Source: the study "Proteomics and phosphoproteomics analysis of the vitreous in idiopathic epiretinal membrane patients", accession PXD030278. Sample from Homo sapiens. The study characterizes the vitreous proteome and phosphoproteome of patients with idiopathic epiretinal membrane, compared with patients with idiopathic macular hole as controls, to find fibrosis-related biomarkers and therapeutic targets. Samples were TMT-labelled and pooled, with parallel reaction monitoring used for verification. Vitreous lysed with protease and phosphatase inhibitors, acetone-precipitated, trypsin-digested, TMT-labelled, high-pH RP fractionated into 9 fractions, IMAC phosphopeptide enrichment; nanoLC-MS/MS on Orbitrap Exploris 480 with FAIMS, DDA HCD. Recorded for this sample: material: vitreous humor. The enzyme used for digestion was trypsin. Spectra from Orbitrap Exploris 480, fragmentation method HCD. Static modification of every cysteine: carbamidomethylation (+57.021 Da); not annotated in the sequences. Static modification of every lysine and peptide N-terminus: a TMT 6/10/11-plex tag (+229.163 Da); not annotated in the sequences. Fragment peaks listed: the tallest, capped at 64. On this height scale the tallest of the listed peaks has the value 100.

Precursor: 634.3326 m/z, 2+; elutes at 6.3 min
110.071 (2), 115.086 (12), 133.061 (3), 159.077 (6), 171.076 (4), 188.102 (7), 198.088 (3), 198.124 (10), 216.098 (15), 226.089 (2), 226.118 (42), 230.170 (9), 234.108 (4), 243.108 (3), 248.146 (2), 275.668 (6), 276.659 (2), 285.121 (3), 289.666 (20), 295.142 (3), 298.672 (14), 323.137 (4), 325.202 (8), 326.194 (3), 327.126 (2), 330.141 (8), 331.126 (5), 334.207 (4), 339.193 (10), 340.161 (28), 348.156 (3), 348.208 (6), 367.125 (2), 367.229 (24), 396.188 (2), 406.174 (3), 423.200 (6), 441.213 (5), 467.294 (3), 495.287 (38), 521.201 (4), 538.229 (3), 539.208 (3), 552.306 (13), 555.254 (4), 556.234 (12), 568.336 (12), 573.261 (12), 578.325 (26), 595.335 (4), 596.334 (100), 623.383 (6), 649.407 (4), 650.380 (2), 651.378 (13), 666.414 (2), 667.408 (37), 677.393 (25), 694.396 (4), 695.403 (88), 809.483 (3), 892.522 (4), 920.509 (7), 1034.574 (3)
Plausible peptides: {"HQTVPQNTGG": "99%"}
Calculated monoisotopic mass: 1266.6520 Da
Error: -1.0 ppm
Intensity explained: 73%
Cleavages seen: 7 of 9
Assigned peaks:
* 110.07 = imm H
* 133.06 = y2
* 159.08 = int TG
* 198.12 = int PQ-CO
* 216.10 = y3-H2O
* 226.12 = int PQ
* 230.17 = intact tag
* 234.11 = y3
* 243.11 = int QN
* 330.14 = y4-H2O
* 331.13 = y4-NH3
* 340.16 = int PQN
* 367.23 = b1
* 467.29 = a2
* 495.29 = b2
* 555.25 = y6-H2O
* 556.23 = y6-NH3
* 568.34 = a3
* 573.26 = y6
* 578.33 = b3-H2O
* 596.33 = b3
* 667.41 = a4
* 677.39 = b4-H2O
* 695.40 = b4
* 892.52 = a6
* 920.51 = b6